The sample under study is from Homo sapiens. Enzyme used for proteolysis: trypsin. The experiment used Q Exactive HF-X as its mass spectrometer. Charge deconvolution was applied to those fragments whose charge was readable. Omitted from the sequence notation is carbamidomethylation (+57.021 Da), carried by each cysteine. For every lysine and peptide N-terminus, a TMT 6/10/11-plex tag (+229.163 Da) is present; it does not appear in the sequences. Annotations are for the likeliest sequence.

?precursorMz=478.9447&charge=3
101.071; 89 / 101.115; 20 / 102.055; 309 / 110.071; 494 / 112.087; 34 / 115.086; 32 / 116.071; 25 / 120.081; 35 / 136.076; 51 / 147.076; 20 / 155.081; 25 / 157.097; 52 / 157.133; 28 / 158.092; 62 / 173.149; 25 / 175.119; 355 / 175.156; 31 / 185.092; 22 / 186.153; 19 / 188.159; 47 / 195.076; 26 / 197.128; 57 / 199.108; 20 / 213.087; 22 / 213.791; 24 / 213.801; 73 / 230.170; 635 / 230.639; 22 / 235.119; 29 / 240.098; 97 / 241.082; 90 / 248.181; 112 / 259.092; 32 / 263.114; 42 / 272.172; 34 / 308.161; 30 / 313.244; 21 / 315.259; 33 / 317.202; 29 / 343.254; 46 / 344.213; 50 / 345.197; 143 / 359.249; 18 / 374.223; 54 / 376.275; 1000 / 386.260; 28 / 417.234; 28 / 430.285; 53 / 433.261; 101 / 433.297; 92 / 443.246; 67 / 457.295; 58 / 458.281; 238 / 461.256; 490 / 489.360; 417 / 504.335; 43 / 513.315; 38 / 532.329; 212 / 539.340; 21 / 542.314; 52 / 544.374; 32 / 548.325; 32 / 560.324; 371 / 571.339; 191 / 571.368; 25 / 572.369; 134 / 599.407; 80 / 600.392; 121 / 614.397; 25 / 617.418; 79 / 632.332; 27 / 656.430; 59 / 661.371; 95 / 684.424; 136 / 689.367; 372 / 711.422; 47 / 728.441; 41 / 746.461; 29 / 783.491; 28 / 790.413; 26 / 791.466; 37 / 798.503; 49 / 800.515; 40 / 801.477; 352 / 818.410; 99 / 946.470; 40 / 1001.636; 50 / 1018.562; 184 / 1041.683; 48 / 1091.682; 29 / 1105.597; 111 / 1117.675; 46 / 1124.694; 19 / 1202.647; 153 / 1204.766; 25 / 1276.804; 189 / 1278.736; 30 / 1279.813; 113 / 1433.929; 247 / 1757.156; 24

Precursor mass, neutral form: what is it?
The neutral mass is 1433.812 Da, from (m/z − 1.00728) × 3.

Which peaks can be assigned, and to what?
376.275 -> y1, 489.360 -> y2, 617.418 -> y3, 746.461 -> y4, 317.202 -> b1, 374.223 -> b2, 461.256 -> b3, 560.324 -> b4, 689.367 -> b5, 818.410 -> b6, 946.470 -> b7, 359.249 -> y1-NH3, 599.407 -> y3-H2O, 600.392 -> y3-NH3, 443.246 -> b3-H2O, 542.314 -> b4-H2O, 433.261 -> a3, 532.329 -> a4, 661.371 -> a5, 790.413 -> a6, 101.071 -> Q immonium, 102.055 -> E immonium, 230.170 -> tag ion

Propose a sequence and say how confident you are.
SGSVEEQLK
Conf.: 0.99
Not ruled out: none close

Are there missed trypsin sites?
No site was missed.

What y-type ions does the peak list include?
y1, y2, y3 and y4.

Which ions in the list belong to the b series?
b1, b2, b3, b4, b5, b6 and b7.